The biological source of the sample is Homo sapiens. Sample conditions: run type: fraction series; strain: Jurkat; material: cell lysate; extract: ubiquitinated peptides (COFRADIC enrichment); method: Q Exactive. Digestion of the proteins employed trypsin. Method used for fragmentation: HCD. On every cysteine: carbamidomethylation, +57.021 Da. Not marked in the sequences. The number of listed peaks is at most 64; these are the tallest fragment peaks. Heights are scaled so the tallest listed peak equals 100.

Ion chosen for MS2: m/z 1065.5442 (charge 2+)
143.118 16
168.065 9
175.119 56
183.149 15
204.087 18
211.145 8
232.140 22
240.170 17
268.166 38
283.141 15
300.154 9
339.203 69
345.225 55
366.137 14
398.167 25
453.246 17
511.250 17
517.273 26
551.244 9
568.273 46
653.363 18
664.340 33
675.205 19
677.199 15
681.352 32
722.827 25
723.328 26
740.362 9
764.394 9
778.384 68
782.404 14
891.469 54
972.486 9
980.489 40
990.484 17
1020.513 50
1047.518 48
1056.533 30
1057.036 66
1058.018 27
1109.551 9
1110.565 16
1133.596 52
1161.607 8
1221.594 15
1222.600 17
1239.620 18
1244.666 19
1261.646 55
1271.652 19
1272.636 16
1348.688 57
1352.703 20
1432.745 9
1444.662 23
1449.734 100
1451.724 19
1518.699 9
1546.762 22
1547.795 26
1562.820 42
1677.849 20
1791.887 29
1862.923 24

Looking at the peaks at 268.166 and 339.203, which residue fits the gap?
Delta = 71.037; match: alanine (A) (residue mass 71.037).

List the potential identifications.
(ac)-KPANDITSQLEINFGDLGR - 99%

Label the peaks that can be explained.
- 143.118: a1
- 175.119: y1
- 232.140: y2
- 240.170: a2
- 268.166: b2
- 283.141: int(PAN)
- 339.203: b3
- 345.225: y3
- 398.167: int(PAND)
- 453.246: b4
- 511.250: int(PANDI)
- 517.273: y5
- 551.244: b5-NH3
- 568.273: b5
- 653.363: a6
- 664.340: y6
- 681.352: b6
- 764.394: b7-H2O
- 778.384: y7
- 782.404: b7
- 891.469: y8
- 980.489: y18++
- 1020.513: y9
- 1056.533: prec-H2O++
- 1057.036: prec-NH3++
- 1133.596: y10
- 1222.600: b11-NH3
- 1239.620: b11
- 1261.646: y11
- 1348.688: y12
- 1352.703: b12
- 1449.734: y13
- 1562.820: y14
- 1677.849: y15
- 1791.887: y16
- 1862.923: y17

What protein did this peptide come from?
SERPINE1 mRNA-binding protein 1 (SERBP1, Q8NC51), residues 346 to 364.

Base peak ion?
At m/z 1449.734: y13, corresponding to the last 13 residues (TSQLEINFGDLGR), charge 1+.